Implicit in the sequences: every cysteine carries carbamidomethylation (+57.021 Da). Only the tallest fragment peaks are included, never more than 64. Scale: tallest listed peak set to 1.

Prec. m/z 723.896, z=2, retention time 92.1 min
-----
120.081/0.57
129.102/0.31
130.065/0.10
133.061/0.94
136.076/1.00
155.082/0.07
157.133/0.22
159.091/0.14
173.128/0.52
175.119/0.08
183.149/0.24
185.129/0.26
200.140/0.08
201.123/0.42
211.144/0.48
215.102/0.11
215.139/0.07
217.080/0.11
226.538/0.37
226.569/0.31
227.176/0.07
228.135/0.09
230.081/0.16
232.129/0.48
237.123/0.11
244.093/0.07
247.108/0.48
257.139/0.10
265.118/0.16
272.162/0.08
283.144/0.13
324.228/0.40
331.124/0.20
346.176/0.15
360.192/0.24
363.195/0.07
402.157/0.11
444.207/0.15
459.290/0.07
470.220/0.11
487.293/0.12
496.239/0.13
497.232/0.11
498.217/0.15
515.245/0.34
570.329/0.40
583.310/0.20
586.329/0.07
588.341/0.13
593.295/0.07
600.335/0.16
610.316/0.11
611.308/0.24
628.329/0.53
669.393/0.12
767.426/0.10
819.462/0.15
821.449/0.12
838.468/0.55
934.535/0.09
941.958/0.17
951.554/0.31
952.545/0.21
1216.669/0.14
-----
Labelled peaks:
ion	m/z
y1	133.061
y2	232.129
y4	496.239
y7	819.462
b2	185.129
b3	272.162
b5	515.245
b6	628.329
b8	838.468
b9	951.554
y2-NH3	215.102
b5-H2O	497.232
b5-NH3	498.217
b6-H2O	610.316
b6-NH3	611.308
a2	157.133
a6	600.335
internal-TV-CO	173.128
internal-IP-CO	183.149
internal-NI-CO	200.140
internal-TV	201.123
internal-IP	211.144
internal-SE	217.080
internal-LI	227.176
internal-NI	228.135
internal-YT-CO	237.123
internal-EN	244.093
internal-YT-H2O	247.108
internal-YT	265.118
internal-IPL	324.228
internal-SEN	331.124
internal-SENI	444.207
internal-PLIY	487.293
internal-PLIYT	588.341
Imm-Y	136.076
Proposed peptide: LASENIPLIYTVN (0.35) or IASENLPLIYTVN (0.30) or LASENLPLIYTVN (0.30)
I/L variants: identical fragment masses.
Neutral mass: 1445.777 Da

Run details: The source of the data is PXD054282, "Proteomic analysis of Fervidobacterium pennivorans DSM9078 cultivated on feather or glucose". The biological material was derived from Fervidobacterium pennivorans DSM 9078. Conditions of this sample: strain: DSM 9078; genome: CP003260. Digestion of the proteins employed trypsin. Source instrument: Orbitrap Exploris 480.